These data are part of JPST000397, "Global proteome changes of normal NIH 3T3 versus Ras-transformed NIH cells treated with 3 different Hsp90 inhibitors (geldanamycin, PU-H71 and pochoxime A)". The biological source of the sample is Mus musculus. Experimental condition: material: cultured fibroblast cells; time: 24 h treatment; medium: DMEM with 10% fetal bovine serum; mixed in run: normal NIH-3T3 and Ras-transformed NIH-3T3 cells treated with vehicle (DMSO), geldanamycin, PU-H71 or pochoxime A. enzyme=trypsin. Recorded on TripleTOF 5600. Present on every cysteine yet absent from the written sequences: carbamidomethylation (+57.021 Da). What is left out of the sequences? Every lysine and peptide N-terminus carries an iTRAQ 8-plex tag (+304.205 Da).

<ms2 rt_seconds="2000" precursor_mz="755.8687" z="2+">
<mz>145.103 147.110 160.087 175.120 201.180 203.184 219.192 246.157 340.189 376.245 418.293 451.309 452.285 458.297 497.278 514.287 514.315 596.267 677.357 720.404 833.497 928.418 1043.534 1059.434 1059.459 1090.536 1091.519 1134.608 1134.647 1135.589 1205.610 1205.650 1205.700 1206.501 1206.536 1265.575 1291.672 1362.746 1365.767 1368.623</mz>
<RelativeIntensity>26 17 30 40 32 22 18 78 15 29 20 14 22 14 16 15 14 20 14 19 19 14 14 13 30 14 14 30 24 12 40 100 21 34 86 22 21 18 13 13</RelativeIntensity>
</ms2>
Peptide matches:
1. FMTTAMYDAR (prob. 0.90)
Modifications: only the fixed ones
Molecular formula: C59[13C]7H103N16[15N]O19S2
Precursor mass error: -2.3 ppm
Cleavages seen: 4 of 9
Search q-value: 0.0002
Source protein: Regulator of nonsense transcripts 1 (Upf1, Q9EPU0)
Position in protein: 935-944
Species: Mus musculus
Measured neutral mass: 1509.723 Da
Order not fixed by the main ion series: T3-D8
Identified fragments: 175.120 y1; 246.157 y2; 452.285 b1; 928.418 y8; 1059.459 y9; 1265.575 b8